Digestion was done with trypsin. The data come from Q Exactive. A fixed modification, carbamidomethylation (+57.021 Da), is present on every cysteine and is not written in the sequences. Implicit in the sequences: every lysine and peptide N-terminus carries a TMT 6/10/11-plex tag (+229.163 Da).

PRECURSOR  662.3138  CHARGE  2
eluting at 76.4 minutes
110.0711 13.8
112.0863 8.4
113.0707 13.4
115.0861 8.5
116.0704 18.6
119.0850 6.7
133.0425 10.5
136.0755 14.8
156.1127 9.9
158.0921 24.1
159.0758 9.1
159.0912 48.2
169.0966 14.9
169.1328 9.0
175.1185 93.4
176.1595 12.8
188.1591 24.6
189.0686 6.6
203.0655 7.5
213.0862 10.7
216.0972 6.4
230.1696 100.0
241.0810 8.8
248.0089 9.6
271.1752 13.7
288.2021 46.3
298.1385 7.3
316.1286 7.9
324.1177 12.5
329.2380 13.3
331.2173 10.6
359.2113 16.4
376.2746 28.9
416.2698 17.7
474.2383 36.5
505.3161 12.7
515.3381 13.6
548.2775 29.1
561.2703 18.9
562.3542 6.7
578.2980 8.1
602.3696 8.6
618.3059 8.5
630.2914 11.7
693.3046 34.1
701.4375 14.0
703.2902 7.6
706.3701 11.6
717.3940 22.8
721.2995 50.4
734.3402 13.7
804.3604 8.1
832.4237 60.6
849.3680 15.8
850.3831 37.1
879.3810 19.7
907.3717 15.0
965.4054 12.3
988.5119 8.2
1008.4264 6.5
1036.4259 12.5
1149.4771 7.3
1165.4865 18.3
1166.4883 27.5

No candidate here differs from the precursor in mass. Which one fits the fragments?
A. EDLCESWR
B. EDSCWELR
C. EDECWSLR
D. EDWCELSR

Best fit: B

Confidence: 99%
Interpreted peaks: 112.09 Imm-R-NH3; 133.04 Imm-C(cam); 158.09 y1-NH3; 159.09 Imm-W; 175.12 y1; 230.17 whole tag; 271.18 y2-NH3; 288.20 y2; 331.22 a1; 359.21 b1; 474.24 b2; 561.27 b3; 693.30 a4; 703.29 b4-H2O; 721.30 b4; 850.38 y6; 879.38 a5; 907.37 b5; 965.41 y7; 1008.43 a6; 1036.43 b6